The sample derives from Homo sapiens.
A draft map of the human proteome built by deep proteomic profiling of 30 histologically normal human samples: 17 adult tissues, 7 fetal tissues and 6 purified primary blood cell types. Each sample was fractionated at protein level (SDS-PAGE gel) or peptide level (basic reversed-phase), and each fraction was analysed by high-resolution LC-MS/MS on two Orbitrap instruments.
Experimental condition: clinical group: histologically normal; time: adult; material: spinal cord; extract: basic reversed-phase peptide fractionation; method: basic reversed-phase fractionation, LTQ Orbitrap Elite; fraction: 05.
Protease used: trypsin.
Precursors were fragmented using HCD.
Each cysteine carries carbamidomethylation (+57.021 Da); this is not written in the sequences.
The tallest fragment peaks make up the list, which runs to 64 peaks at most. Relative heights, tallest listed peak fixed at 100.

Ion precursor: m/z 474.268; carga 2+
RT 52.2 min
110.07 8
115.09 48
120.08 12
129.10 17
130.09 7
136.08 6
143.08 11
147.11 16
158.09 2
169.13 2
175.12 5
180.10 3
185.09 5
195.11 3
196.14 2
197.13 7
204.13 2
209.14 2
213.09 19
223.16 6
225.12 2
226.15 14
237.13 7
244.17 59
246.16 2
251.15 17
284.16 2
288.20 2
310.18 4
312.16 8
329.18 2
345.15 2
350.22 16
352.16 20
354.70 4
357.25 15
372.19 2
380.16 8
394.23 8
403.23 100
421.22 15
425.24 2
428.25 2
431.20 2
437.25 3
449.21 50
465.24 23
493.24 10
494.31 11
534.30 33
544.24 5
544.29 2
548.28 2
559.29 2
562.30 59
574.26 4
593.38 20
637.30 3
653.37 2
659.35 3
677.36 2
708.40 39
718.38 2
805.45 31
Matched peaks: 110.07 immonium H, 115.09 a(1), 129.10 y(1)-H2O, 130.09 y(1)-NH3, 143.08 b(1), 147.11 y(1), 185.09 int(PD-CO), 209.14 int(VH-CO), 213.09 int(PD), 223.16 int(HL-CO), 226.15 y(2)-H2O, 237.13 int(VH), 244.17 y(2), 251.15 int(HL), 312.16 int(PDV), 350.22 int(VHL), 352.16 int(DVH), 354.70 y(6)(2+), 357.25 y(3), 394.23 y(7)-H2O(2+), 403.23 y(7)(2+), 449.21 int(PDVH), 465.24 int(DVHL), 494.31 y(4), 562.30 int(PDVHL), 593.38 y(5), 659.35 int(PDVHLP), 708.40 y(6), 805.45 y(7)
Match: [Carbamyl]-VPDVHLPK [99%]
Cleavages seen: 7 of 7
Species: Homo sapiens
Observed mass: 946.521 Da
Residues the ladder does not order: none